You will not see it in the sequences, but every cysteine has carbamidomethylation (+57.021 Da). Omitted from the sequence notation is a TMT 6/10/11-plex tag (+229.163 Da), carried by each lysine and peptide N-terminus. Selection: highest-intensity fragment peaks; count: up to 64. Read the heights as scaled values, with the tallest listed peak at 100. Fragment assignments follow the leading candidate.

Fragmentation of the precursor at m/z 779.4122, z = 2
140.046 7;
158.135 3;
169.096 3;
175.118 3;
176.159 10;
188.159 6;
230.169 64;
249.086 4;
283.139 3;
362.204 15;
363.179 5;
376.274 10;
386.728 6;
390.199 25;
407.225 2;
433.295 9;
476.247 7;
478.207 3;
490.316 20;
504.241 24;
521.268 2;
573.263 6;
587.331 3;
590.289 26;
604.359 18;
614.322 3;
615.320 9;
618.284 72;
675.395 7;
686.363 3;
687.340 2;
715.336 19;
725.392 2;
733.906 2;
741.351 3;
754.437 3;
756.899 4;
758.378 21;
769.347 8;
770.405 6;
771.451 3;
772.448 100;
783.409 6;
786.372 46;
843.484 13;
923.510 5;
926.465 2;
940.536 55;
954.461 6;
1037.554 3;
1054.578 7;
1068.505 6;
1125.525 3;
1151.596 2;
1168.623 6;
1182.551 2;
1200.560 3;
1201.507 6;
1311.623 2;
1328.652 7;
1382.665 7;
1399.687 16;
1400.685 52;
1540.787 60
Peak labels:
- 376.27: y1 +K
- 433.30: y2 +G
- 490.32: y3 +G
- 604.36: y4 +N
- 675.40: y5 +A
- 772.45: y6 +P
- 386.73: y6^2
- 843.48: y7 +A
- 940.54: y8 +P
- 1054.58: y9 +N
- 1168.62: y10 +N
- 390.20: b1 +C
- 504.24: b2 +N
- 618.28: b3 +N
- 715.34: b4 +P
- 786.37: b5 +A
- 954.46: b7 +PA
- 1068.51: b8 +N
- 1125.53: b9 +G
- 1182.55: b10 +G
- 587.33: y4-NH3
- 923.51: y8-NH3
- 1037.55: y9-NH3
- 1151.60: y10-NH3
- 769.35: b5-NH3
- 362.20: a1
- 476.25: a2
- 590.29: a3
- 687.34: a4
- 758.38: a5
- 926.47: a7
- 770.41: precursor-H2O^2
- 169.10: int(PA)
- 283.14: int(NPA)
- 230.17: whole tag
Top candidate: CNNPAPANGGK (prob. 99%)
Intensity explained: 72% | Bond coverage: 10 of 10 | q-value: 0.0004 | Protein match: Uncharacterized protein (NEMVEDRAFT_v1g79287, A7RET2) | Location: 28-38 | Organism: Nematostella vectensis | Order taken from the database: none

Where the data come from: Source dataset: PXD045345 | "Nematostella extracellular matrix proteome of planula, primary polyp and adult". Sample organism: Nematostella vectensis. Recorded for this sample: material: decellularized mesoglea (extracellular matrix). Proteins were cut into peptides with trypsin. Spectrometer: Q Exactive.